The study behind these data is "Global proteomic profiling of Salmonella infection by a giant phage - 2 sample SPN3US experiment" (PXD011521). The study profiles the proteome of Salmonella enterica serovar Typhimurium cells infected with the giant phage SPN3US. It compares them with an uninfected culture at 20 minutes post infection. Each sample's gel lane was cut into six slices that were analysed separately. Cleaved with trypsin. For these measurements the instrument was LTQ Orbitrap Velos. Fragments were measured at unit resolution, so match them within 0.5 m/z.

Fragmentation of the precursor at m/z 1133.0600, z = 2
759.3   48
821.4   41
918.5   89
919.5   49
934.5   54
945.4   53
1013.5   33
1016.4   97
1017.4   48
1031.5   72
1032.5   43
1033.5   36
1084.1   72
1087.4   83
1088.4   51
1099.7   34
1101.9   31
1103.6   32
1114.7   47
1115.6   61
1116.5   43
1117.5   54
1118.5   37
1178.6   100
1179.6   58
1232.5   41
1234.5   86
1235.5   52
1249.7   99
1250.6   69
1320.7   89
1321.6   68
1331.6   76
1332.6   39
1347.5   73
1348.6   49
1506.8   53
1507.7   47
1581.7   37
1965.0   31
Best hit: HYTVEEWAAFINTASADVLK, 0.90
Chemical formula: C104H153N25O32; Monoisotopic mass: 2264.1113 Da; Matched intensity: 66%; Residues whose order the peaks leave open: H1-Y2, T3-E6, N12-K20
Identified fragments: y(9) = 918.5, y(10) = 1031.5, y(11) = 1178.6, y(12) = 1249.7, y(13) = 1320.7, y(14) = 1506.8, y(18) = 1965.0, b(6) = 759.3, b(7) = 945.4, b(8) = 1016.4, b(9) = 1087.4, b(10) = 1234.5, b(11) = 1347.5, y(9) isotope = 919.5, b(8) isotope = 1017.4, y(10) isotope = 1032.5, b(9) isotope = 1088.4, y(11) isotope = 1179.6, b(10) isotope = 1235.5, y(12) isotope = 1250.6, y(13) isotope = 1321.6, b(11) isotope = 1348.6, y(14) isotope = 1507.7